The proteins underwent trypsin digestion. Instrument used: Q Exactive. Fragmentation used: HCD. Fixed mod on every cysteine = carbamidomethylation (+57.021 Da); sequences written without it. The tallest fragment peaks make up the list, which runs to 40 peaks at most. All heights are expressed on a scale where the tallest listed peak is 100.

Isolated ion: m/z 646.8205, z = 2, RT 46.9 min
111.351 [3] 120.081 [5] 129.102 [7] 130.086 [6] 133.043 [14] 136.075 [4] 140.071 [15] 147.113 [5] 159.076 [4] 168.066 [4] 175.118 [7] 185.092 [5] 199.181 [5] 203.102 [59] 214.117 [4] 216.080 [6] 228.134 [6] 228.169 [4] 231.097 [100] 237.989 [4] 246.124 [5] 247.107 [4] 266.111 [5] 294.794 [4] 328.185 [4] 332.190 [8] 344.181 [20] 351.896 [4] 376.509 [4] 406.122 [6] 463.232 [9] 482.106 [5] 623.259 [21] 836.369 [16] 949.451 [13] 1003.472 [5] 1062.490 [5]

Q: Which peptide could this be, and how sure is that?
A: {"TELLNVCMNAK": "firm, 99%"}

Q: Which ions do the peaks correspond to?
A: y1 +K 147.113 | y3 +NA 332.190 | y4 +M 463.232 | y5 +C 623.259 | y7 +NV 836.369 | y8 +L 949.451 | b2 +TE 231.097 | b3 +L 344.181 | y1-H2O 129.102 | y1-NH3 130.086 | a2 203.102 | int NV 214.117 | int LN 228.134 | int CMN 406.122 | C(cam) immonium 133.043

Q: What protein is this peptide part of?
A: Folate receptor alpha (FOLR1, P15328), residues 31 to 41.

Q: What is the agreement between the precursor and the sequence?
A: Calculated m/z 646.8205 implies an error of 0.0 ppm.

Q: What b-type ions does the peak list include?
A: b2 and b3.